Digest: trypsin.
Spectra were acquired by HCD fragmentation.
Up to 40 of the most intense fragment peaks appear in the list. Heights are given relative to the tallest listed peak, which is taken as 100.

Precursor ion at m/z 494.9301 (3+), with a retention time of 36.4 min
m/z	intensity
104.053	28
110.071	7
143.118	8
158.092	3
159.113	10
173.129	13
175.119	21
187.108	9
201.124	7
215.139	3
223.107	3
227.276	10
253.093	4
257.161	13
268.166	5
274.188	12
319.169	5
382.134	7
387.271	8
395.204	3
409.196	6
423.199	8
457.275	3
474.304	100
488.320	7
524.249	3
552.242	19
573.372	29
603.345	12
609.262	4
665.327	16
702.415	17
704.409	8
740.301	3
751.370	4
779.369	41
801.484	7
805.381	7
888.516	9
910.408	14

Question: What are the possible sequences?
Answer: {"AVDHEINMVSLVR": 0.99}

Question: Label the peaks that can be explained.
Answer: y1+ +R = 175.12; y2+ +V = 274.19; y3+ +L = 387.27; y4+ +S = 474.30; y5+ +V = 573.37; y6+ +M = 704.41; b4+ = 423.20; b5+ +E = 552.24; b6+ +I = 665.33; b7+ +N = 779.37; b8+ +M = 910.41; y1-NH3+ = 158.09; y2-NH3+ = 257.16; y4-NH3+ = 457.28; a2+ = 143.12; a4+ = 395.20; a5+ = 524.25; a7+ = 751.37; int VS-CO = 159.11; int SL-CO = 173.13; int VS = 187.11; int SL = 201.12; int DH = 253.09; int DHE = 382.13; imm M = 104.05; imm H = 110.07

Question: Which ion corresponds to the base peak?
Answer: The signal at m/z 474.304 corresponds to y4+, namely the last 4 residues (SLVR), charge 1+.